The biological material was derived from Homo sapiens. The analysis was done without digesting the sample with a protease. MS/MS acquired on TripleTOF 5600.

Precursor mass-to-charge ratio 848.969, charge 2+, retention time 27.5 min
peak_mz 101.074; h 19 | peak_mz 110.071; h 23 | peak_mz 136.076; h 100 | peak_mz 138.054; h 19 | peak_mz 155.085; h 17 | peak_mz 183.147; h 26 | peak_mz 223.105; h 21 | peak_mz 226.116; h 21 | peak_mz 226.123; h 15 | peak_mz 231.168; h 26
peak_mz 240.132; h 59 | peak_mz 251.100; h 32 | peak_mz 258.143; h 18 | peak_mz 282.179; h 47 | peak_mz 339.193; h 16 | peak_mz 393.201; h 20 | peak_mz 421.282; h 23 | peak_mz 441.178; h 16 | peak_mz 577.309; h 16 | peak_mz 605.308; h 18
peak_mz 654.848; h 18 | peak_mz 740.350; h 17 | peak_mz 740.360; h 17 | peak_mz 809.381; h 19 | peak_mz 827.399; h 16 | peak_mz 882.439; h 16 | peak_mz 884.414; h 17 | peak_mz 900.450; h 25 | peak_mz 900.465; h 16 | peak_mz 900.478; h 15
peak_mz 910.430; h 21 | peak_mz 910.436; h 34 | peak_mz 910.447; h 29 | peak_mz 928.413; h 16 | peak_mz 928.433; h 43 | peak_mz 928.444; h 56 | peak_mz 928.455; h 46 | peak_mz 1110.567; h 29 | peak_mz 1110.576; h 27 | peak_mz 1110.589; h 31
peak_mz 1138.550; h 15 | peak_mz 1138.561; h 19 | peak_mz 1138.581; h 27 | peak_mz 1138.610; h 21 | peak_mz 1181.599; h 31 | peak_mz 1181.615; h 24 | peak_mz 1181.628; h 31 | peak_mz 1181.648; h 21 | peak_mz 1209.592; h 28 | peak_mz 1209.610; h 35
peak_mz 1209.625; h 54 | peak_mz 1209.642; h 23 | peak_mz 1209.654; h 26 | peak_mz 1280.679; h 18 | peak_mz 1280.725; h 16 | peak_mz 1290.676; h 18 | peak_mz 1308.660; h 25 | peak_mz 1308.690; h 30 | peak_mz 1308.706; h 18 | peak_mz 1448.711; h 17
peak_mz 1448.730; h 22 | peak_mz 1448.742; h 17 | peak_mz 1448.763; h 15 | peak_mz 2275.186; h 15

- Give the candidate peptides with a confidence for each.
    GRISYYSTPIAVGTVI, high, 99%

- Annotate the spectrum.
  136.076 [immonium Y] | 231.168 [y2+] | 240.132 [internal VGT-H2O] | 258.143 [internal VGT] | 282.179 [internal PIA] | 577.309 [b5+] | 605.308 [b11++] | 654.848 [b12++] | 740.360 [b6+] | 809.381 [b7-H2O+] | 827.399 [b7+] | 900.450 [a8+] | 910.447 [b8-H2O+] | 928.455 [b8+] | 1110.589 [a10+] | 1138.581 [b10+] | 1181.628 [a11+] | 1209.625 [b11+] | 1290.676 [b12-H2O+] | 1308.690 [b12+] | 1448.763 [b14-H2O+]

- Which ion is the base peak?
  The ion at m/z 136.076 is immonium Y, corresponding to the immonium ion of tyrosine.

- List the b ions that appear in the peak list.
  b5, b6, b7, b8, b10, b11 and b12.

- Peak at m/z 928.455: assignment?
  The ion b8+ gives the peak at m/z 928.455; it corresponds to the first 8 residues (GRISYYST), charge 1+.